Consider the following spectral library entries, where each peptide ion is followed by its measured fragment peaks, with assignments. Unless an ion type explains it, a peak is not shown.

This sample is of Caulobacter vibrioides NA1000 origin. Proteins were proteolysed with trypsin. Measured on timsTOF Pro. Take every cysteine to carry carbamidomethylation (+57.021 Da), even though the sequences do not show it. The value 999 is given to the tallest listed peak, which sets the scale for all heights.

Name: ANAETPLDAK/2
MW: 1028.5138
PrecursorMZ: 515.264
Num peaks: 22
240.0948 49 b3-NH3+
257.1225 111 b3+
315.1301 40 internal NAE
326.1701 424 internal PLD
333.1764 173 y3+
369.1436 40 b4-NH3+
386.1646 36 b4+
397.2104 130 internal PLDA
413.7185 102 y8-H2O++
416.1745 34 internal NAET
427.2165 105 internal TPLD
446.2652 66 y4+
470.1943 32 b5-NH3+
525.2984 52 y5-H2O+
543.3147 999 y5+
626.3514 90 y6-H2O+
644.3624 878 y6+
755.3867 61 y7-H2O+
773.4037 345 y7+
826.4225 121 y8-H2O+
844.4422 486 y8+
958.4833 86 y9+
Certainty: 99%